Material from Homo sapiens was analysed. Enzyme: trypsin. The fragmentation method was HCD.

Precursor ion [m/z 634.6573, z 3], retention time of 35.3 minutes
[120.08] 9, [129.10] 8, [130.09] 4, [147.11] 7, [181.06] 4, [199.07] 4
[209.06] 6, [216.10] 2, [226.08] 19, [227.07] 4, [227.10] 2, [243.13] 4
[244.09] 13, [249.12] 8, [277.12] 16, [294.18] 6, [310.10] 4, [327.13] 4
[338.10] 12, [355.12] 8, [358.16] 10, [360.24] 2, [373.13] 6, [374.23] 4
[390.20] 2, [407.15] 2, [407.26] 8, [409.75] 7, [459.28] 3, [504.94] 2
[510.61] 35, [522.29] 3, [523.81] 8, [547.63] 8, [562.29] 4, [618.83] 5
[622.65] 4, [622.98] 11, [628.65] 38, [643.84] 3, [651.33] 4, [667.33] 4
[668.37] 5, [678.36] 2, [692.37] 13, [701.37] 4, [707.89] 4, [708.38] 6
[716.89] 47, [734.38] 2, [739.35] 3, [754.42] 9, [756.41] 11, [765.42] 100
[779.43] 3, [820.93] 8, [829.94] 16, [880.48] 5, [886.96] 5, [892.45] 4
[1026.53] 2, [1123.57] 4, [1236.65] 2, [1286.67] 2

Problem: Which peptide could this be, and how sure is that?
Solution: ENEPPGRELTKEDLFK
Est. probability: 99%
Lower-ranked matches: none in contention

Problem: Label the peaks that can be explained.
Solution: 765.42 = y13^2+, 716.89 = y12^2+, 628.65 = prec-H2O^3+, 510.61 = y13^3+, 226.08 = b2-H2O, 829.94 = y14^2+, 244.09 = b2, 756.41 = y13-H2O^2+, 358.16 = int. EDL, 120.08 = imm. F, 820.93 = y14-H2O^2+, 355.12 = b3-H2O, 129.10 = y1-H2O, 407.26 = y3, 147.11 = y1, 294.18 = y2, 708.38 = y12-NH3^2+, 373.13 = b3, 886.96 = y15^2+, 668.37 = y11^2+, 880.48 = y7, 651.33 = y5, 243.13 = int. EL, 707.89 = y12-H2O^2+, 130.09 = y1-NH3, 227.07 = b2-NH3, 522.29 = y4, 739.35 = b13-H2O^2+, 779.43 = y6, 216.10 = a2, 227.10 = int. EP